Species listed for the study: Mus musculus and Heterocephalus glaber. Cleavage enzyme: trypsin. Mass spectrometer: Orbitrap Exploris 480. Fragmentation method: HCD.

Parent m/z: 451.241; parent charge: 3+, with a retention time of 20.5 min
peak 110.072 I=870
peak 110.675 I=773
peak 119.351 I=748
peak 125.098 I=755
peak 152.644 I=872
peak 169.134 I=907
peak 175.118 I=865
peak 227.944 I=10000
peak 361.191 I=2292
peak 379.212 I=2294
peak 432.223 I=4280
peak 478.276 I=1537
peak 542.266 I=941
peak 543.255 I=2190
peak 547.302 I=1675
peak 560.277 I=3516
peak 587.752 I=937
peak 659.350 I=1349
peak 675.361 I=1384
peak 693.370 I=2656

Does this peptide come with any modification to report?
No modification to report.

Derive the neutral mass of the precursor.
Neutral mass: 1350.701 Da; formula: (m/z − 1.00728) × 3.

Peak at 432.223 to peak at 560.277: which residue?
A difference of 128.054 is observed; it matches glutamine (Q), residue mass 128.059.

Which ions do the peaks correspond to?
175.12 is y1 +R; 432.22 is y4 +AGE; 560.28 is y5 +Q; 659.35 is y6 +V; 379.21 is b3 +HLQ; 478.28 is b4 +V; 693.37 is b6 +SQ; 542.27 is y5-H2O; 543.26 is y5-NH3; 547.30 is b5-H2O; 675.36 is b6-H2O; 110.07 is imm(H)

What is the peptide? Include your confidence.
HLQVSQVQAGER
Match confidence: 0.99

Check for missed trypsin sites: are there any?
No missed cleavages.

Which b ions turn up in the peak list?
b3, b4 and b6.

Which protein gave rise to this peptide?
Xin actin-binding repeat-containing protein 1 isoform X1 (Xirp1, A0AAX6NRE4, Heterocephalus glaber), residues 644 to 655 (not unique: other genes encoding it, 1).

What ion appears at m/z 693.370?
The peak at m/z 693.370 is b6: the first 6 residues (HLQVSQ), charge 1+.